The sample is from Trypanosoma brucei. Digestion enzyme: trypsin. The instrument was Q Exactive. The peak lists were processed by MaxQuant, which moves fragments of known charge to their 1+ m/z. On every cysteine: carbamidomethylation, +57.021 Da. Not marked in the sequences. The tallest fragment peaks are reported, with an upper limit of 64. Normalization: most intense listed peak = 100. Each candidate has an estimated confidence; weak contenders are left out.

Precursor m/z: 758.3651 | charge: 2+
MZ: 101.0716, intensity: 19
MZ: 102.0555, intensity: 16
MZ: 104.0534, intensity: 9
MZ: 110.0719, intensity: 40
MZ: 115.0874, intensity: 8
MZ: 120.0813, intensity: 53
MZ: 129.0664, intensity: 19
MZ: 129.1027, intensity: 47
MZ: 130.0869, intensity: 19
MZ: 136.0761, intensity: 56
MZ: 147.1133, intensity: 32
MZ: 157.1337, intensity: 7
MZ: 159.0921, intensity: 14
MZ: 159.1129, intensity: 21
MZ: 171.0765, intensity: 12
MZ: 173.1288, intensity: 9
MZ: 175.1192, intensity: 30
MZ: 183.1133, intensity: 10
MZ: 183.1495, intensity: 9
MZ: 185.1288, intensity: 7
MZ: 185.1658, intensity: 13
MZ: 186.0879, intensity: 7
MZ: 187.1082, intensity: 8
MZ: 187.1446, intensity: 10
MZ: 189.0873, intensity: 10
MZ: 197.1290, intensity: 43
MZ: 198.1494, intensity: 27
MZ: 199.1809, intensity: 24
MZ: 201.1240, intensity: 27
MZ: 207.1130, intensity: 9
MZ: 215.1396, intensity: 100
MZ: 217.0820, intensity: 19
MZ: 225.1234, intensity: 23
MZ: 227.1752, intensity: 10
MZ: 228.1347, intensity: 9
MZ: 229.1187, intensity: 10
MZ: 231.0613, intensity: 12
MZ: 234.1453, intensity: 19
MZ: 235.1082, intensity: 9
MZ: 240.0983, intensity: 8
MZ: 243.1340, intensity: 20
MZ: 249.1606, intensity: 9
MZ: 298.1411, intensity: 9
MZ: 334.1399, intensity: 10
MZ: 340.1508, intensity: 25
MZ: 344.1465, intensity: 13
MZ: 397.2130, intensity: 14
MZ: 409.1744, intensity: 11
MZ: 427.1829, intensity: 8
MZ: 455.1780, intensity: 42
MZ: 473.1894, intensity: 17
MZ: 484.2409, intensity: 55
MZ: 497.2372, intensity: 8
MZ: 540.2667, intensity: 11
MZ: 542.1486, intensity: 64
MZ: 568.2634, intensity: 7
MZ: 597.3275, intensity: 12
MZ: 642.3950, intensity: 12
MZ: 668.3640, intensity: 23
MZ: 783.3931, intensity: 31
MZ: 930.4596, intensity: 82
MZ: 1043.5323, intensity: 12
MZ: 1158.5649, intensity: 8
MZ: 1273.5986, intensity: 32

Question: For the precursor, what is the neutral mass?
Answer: With 1.00728 as the proton mass, (m/z − 1.00728) × 2 = 1514.716 Da.

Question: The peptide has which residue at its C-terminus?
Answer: The residue is lysine (K).

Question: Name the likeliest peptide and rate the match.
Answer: EIDDIFDAISYSK (confidence 99%)

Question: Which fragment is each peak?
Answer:
  215.1396 a2
  930.4596 y8
  136.0761 Y immonium
  484.2409 y4
  120.0813 F immonium
  129.1027 y1-H2O
  455.1780 b4-H2O
  1273.5986 y11
  147.1133 y1
  783.3931 y7
  201.1240 internal-IS
  340.1508 b3-H2O
  225.1234 b2-H2O
  668.3640 y6
  243.1340 b2
  130.0869 y1-NH3
  234.1453 y2
  473.1894 b4
  102.0555 a1
  397.2130 y3
  344.1465 internal-IDD
  231.0613 internal-DD
  1043.5323 y9
  597.3275 y5
  334.1399 internal-FDA
  229.1187 internal-ID
  183.1133 internal-IS-H2O
  173.1288 internal-IS-CO
  1158.5649 y10
  157.1337 internal-AI-CO
  185.1288 internal-AI
  568.2634 b5-H2O